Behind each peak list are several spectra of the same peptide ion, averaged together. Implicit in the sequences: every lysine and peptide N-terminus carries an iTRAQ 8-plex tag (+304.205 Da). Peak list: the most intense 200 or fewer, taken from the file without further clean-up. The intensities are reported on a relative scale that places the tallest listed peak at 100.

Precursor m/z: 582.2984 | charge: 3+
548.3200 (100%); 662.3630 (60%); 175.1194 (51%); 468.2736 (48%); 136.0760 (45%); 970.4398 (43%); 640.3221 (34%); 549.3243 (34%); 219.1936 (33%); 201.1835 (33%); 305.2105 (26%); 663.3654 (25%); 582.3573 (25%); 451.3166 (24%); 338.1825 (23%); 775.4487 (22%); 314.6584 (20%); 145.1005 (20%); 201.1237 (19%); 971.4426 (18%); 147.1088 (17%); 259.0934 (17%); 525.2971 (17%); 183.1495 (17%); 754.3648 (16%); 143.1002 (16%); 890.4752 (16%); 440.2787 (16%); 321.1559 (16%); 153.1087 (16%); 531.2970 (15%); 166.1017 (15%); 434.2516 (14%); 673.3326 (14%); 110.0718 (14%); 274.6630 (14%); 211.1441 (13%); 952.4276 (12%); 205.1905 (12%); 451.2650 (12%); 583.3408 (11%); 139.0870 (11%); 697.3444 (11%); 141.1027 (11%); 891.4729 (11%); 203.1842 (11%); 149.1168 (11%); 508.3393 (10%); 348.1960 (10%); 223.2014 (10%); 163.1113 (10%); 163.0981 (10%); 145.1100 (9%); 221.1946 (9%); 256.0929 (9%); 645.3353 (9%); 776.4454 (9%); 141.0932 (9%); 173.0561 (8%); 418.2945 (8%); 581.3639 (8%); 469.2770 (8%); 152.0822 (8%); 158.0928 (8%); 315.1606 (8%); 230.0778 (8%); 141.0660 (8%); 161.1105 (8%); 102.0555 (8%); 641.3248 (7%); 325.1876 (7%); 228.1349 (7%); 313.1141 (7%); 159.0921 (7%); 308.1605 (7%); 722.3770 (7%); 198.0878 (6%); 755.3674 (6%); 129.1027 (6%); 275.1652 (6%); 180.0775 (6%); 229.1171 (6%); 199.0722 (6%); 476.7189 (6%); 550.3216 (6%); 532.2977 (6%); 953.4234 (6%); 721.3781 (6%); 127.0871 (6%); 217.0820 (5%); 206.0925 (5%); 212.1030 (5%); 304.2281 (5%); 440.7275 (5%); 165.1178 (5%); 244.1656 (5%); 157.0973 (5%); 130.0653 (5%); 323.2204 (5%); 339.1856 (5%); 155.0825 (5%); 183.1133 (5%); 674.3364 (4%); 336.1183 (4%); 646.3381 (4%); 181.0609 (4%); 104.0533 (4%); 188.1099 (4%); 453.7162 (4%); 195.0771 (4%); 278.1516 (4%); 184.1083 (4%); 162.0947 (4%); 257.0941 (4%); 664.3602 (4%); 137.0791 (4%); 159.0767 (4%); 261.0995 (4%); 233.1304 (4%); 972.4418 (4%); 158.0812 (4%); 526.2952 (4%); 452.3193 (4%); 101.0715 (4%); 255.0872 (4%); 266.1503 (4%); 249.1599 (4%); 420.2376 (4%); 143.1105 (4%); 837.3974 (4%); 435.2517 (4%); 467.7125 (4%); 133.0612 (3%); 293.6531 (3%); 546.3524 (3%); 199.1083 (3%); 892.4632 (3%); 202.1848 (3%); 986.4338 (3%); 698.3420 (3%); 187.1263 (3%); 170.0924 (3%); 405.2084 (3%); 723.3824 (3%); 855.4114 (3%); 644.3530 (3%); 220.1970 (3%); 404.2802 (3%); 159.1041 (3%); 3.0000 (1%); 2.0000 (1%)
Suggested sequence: YGDGGTDINPLYR [high, 99%]
Elemental formula: C70[13C]7H117N20[15N]O25
Bond coverage: 12 of 12
From protein: NH(3)-dependent NAD(+) synthetase (nadE, P18843)
Location: 174-186
Species: Escherichia coli
Stretches of unproven order: none
Interpreted peaks: 136.08 imm Y, 137.08 imm Y 13C, 141.07 internal GT-H2O, 158.09 y1-NH3, 159.08 internal GT, 173.06 internal GD, 175.12 y1, 183.15 internal PL-CO, 184.11 internal NP-CO, 199.07 internal TD-H2O, 201.12 internal DI-CO, 211.14 internal PL, 212.10 internal NP, 217.08 internal TD, 228.13 internal IN, 229.12 internal DI, 230.08 internal GDG, 266.15 y4-NH3 2+, 274.66 y4 2+, 275.17 y4 2+ 13C, 305.21 whole tag, 321.16 y2-NH3, 325.19 internal INP, 338.18 y2, 339.19 y2 13C, 440.28 a1, 451.27 y3, 468.27 b1, 469.28 b1 13C, 525.30 b2, 526.30 b2 13C, 531.30 y4-NH3, 532.30 y4-NH3 13C, 548.32 y4, 549.32 y4 13C, 550.32 y4 13C2, 640.32 b3, 641.32 b3 13C, 645.34 y5-NH3, 646.34 y5-NH3 13C, 662.36 y5, 663.37 y5 13C, 664.36 y5 13C2, 697.34 b4, 698.34 b4 13C, 754.36 b5, 755.37 b5 13C, 775.45 y6, 776.45 y6 13C, 837.40 b6-H2O, 855.41 b6, 890.48 y7, 891.47 y7 13C, 892.46 y7 13C2, 952.43 b7-H2O, 953.42 b7-H2O 13C, 970.44 b7, 971.44 b7 13C, 972.44 b7 13C2

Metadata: The sample material stems from Escherichia coli. Peptide fragmentation: HCD.